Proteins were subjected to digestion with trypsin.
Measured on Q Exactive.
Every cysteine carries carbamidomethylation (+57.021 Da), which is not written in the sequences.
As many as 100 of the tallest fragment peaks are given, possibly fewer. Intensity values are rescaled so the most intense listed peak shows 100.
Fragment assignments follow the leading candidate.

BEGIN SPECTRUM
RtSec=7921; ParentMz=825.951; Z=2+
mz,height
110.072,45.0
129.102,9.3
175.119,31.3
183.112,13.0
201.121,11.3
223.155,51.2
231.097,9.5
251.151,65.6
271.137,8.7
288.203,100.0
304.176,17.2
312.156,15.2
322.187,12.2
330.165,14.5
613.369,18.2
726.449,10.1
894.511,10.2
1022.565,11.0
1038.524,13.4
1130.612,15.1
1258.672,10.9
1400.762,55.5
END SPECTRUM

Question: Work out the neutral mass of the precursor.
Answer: The calculation (m/z − 1.00728) × 2 returns 1649.887 Da.

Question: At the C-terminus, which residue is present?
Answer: Arginine (R).

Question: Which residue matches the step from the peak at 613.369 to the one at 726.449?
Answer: The gap is 113.080, which matches leucine or isoleucine (L/I), residue mass 113.084.

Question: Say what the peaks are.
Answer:
175.12,y(1)
288.20,y(2)
613.37,y(5)
726.45,y(6)
1130.61,y(9)
1258.67,y(10)
1400.76,y(12)
251.15,b(2)
322.19,b(3)
1038.52,b(9)
304.18,b(3)-18
223.16,a(2)
271.14,internal-AAQ
110.07,imm(H)

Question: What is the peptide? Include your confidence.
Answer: HLAAQFQEIPLDLR
Posterior probability: 99%